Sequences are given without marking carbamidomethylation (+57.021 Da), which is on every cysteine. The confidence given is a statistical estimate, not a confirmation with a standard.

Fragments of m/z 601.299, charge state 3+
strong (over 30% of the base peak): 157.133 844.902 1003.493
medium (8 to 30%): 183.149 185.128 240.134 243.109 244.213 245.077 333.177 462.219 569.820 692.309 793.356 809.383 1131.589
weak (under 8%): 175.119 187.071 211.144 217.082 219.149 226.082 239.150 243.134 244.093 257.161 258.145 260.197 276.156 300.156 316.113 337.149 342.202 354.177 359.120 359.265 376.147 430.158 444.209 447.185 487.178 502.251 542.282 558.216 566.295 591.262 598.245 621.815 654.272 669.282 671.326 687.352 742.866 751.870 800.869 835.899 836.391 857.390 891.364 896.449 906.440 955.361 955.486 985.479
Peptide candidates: {"LADENQKPITTEEGEK": "99%"}
Calculated monoisotopic mass: 1800.8741 Da; Share of listed intensity explained: 81%; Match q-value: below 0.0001; Precursor neutral mass: 1800.875 Da; Order not shown by the fragments: N5-Q6, E15-K16
Matched peaks:
| m/z | ion |
|---|---|
| 276.156 | y2 |
| 333.177 | y3 |
| 462.219 | y4 |
| 591.262 | y5 |
| 692.309 | y6 |
| 793.356 | y7 |
| 906.440 | y8 |
| 1003.493 | y9 |
| 502.251 | y9++ |
| 1131.589 | y10 |
| 566.295 | y10++ |
| 687.352 | y12++ |
| 751.870 | y13++ |
| 809.383 | y14++ |
| 844.902 | y15++ |
| 185.128 | b2 |
| 300.156 | b3 |
| 896.449 | b8 |
| 258.145 | y2-H2O |
| 444.209 | y4-H2O |
| 985.479 | y9-H2O |
| 621.815 | y11-NH3++ |
| 742.866 | y13-H2O++ |
| 800.869 | y14-NH3++ |
| 835.899 | y15-H2O++ |
| 836.391 | y15-NH3++ |
| 654.272 | b6-NH3 |
| 157.133 | a2 |
| 183.149 | int(PI-CO) |
| 187.071 | int(AD) |
| 211.144 | int(PI) |
| 217.082 | int(DE-CO) |
| 226.082 | int(EN-H2O) |
| 243.109 | int(NQ) |
| 244.093 | int(EN) |
| 245.077 | int(DE) |
| 257.161 | int(QK) |
| 316.113 | int(ADE) |
| 359.120 | int(DEN) |
| 430.158 | int(ADEN) |
| 487.178 | int(DENQ) |
| 542.282 | int(PITTE) |
| 671.326 | int(PITTEE) |

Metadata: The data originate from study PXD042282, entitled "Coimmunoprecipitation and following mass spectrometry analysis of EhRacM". In terms of species, the sample is from Entamoeba histolytica HM-1:IMSS. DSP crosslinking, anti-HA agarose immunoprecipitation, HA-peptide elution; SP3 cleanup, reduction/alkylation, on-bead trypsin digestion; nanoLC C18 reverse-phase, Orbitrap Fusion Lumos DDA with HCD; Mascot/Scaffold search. Sample details: strain: HM-1:IMSS; material: trophozoites; genotype: empty vector (pEhEx-HA mock); treatment: DSP crosslinking; medium: BIS medium; extract: anti-HA co-immunoprecipitation eluate. The protease here was trypsin. Recorded on Orbitrap Fusion Lumos.